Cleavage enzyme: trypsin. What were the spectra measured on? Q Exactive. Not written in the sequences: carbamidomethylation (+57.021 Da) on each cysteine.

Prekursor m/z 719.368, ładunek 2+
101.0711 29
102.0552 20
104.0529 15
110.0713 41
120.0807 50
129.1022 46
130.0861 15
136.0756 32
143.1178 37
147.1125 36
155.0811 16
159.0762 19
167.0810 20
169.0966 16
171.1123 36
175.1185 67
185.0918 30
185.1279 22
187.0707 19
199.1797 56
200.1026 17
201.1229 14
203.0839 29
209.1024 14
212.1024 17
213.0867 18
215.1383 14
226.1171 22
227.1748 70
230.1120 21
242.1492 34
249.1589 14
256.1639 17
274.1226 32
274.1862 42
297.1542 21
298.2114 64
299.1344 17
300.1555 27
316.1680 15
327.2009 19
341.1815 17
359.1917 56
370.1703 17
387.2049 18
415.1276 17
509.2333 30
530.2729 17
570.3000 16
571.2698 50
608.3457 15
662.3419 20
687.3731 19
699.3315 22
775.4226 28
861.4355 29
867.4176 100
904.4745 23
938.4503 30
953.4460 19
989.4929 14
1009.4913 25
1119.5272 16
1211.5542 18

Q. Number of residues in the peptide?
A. The peptide has 15 residues.

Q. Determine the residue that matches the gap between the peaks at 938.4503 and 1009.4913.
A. The gap is 71.0410, which matches alanine (A), residue mass 71.0371.

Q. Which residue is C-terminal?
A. Lysine, i.e. K.

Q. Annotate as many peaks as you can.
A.
104.0529	imm(M)
129.1022	y1-18
130.0861	y1-17
147.1125	y1
199.1797	a2
200.1026	int. AGA
226.1171	int. PAG
227.1748	b2
274.1226	int. AMA
297.1542	int. APAG
298.2114	b3
316.1680	int. LAM
341.1815	y3-18
359.1917	y3
387.2049	int. LAMA
509.2333	int. PAGAPD
571.2698	y5
699.3315	y7
867.4176	y9
938.4503	y10
1009.4913	y11

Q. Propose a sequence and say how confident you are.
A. LLAMAAPAGAPDPDK
How sure: good, 90%

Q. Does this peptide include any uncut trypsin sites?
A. Missed sites: 0.

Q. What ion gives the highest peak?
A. That peak, m/z 867.4176, is y9: the last 9 residues (PAGAPDPDK), charge 1+.

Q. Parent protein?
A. Uncharacterized protein (PANT1444_LOCUS3472, A0A7S0E3T2), residues 55 to 69.